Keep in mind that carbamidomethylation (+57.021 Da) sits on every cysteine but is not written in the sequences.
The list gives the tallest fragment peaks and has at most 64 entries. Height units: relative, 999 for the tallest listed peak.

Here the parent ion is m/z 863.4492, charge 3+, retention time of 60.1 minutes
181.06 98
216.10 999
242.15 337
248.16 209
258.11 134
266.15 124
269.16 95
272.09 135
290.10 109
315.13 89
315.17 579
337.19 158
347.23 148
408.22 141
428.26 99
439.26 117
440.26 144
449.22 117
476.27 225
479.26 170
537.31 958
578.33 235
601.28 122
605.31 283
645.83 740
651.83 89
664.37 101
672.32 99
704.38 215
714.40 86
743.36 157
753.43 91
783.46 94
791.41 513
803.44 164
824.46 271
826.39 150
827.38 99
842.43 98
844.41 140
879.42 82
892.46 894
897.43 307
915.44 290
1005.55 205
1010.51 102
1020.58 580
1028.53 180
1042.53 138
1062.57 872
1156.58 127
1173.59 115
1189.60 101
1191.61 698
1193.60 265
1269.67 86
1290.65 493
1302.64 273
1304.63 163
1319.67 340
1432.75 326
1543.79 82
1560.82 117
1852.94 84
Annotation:
248.16 → y2 +TK
347.23 → y3 +V
476.27 → y4 +E
605.31 → y5 +E
704.38 → y6 +V
791.41 → y7 +S
892.46 → y8 +T
1005.55 → y9 +L
1062.57 → y10 +G
1191.61 → y11 +E
1319.67 → y12 +Q
1432.75 → y13 +L
1560.82 → y14 +Q
216.10 → b2 +SQ
315.17 → b3 +V
428.26 → b4 +L
672.32 → b6 +DE
743.36 → b7 +A
844.41 → b8 +T
915.44 → b9 +A
1028.53 → b10 +L
1156.58 → b11 +Q
1269.67 → b12 +L
1302.64 → y12-17
1543.79 → y14-17
826.39 → b8-18
827.38 → b8-17
897.43 → b9-18
1010.51 → b10-18
242.15 → LQ internal
258.11 → QE internal
315.13 → QEG internal
Possible identities:
* SQVLDEATALQLQEGLTSVEEVTK: 0.99
PTMs: none
Calculated monoisotopic mass: 2587.3229 Da
Mass error: +1.1 ppm
Taxon: Canis lupus
Measured neutral mass: 2587.326 Da
Stretches of unproven order: S1-Q2, D5-E6, T23-K24

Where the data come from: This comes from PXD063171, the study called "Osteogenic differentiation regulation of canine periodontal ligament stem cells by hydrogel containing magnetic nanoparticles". In terms of species, the sample is from Canis lupus lupus. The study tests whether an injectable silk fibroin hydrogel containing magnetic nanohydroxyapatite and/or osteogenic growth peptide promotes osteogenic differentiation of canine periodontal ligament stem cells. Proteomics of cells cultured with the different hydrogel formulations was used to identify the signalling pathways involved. Experimental condition: material: periodontal ligament stem cells. Peptides were produced with trypsin as the protease. Run on Q Exactive.